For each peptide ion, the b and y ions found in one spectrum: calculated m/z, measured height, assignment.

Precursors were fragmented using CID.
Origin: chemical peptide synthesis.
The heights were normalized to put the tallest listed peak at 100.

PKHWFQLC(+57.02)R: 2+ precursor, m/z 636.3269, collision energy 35
  226.155:13 "b2"
  275.150:1 "b4++"
  288.650:1 "y4++"
  335.150:4 "y2"
  348.684:1 "b5++"
  362.184:1 "y5++"
  363.214:4 "b3"
  448.234:5 "y3"
  455.224:1 "y6++"
  469.256:1 "b7++"
  523.753:100 "y7++"
  549.271:8 "b8++"
  549.293:8 "b4"
  576.292:10 "y4"
  587.801:9 "y8++"
  696.362:4 "b5"
  723.361:36 "y5"
  824.420:3 "b6"
  909.440:54 "y6"
  937.504:3 "b7"
  1046.499:54 "y7"
  1097.535:2 "b8"
  1174.594:1 "y8"

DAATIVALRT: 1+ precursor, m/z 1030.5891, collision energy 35
  359.156:1 "b4"
  389.251:1 "y3"
  460.288:1 "y4"
  472.240:1 "b5"
  559.356:1 "y5"
  571.309:3 "b6"
  642.346:3 "b7"
  672.440:3 "y6"
  755.430:3 "b8"
  773.488:2 "y7"
  844.525:2 "y8"
  911.531:30 "b9"
  915.562:100 "y9"

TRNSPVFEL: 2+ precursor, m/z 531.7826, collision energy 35
  230.119:1 "b4++"
  258.156:2 "b2"
  261.145:7 "y2"
  372.199:1 "b3"
  401.714:5 "b7++"
  408.213:19 "y3"
  459.231:8 "b4"
  466.235:100 "b8++"
  507.281:1 "y4"
  556.284:1 "b5"
  604.334:6 "y5"
  655.352:32 "b6"
  691.366:1 "y6"
  802.421:33 "b7"
  805.409:2 "y7"
  931.463:15 "b8"

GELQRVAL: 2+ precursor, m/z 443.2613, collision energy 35
  132.102:10 "y1"
  187.071:10 "b2"
  203.139:23 "y2"
  292.661:1 "b5++"
  293.687:1 "y5++"
  300.155:11 "b3"
  302.207:5 "y3"
  342.195:3 "b6++"
  350.229:41 "y6++"
  377.714:100 "b7++"
  414.751:1 "y7++"
  428.214:7 "b4"
  458.309:18 "y4"
  584.315:11 "b5"
  586.367:22 "y5"
  683.383:44 "b6"
  699.451:21 "y6"
  754.421:56 "b7"

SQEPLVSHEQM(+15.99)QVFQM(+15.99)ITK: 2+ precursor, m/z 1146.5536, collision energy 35
  345.140:1 "b3"
  361.245:1 "y3"
  442.193:1 "b4"
  504.243:1 "b9++"
  508.280:6 "y4"
  555.277:5 "b5"
  568.273:1 "b10++"
  579.288:1 "y9++"
  636.339:10 "y5"
  643.318:1 "y10++"
  654.346:12 "b6"
  705.820:2 "b12++"
  707.839:1 "y11++"
  741.378:7 "b7"
  776.368:10 "y12++"
  783.407:23 "y6"
  819.884:7 "y13++"
  828.888:4 "b14++"
  869.419:5 "y14++"
  878.437:12 "b8"
  882.475:6 "y7"
  892.917:5 "b15++"
  925.961:2 "y15++"
  966.435:14 "b16++"
  974.487:100 "y16++"
  1007.479:26 "b9"
  1010.534:4 "y8"
  1022.977:6 "b17++"
  1039.008:17 "y17++"
  1073.501:9 "b18++"
  1135.538:9 "b10"
  1157.569:4 "y9"
  1282.573:5 "b11"
  1285.628:10 "y10"
  1410.632:9 "b12"
  1414.671:13 "y11"
  1509.700:34 "b13"
  1551.729:17 "y12"
  1638.761:53 "y13"
  1656.769:17 "b14"
  1737.830:5 "y14"
  1784.827:10 "b15"
  1850.914:1 "y15"
  1931.863:4 "b16"
  1947.967:2 "y16"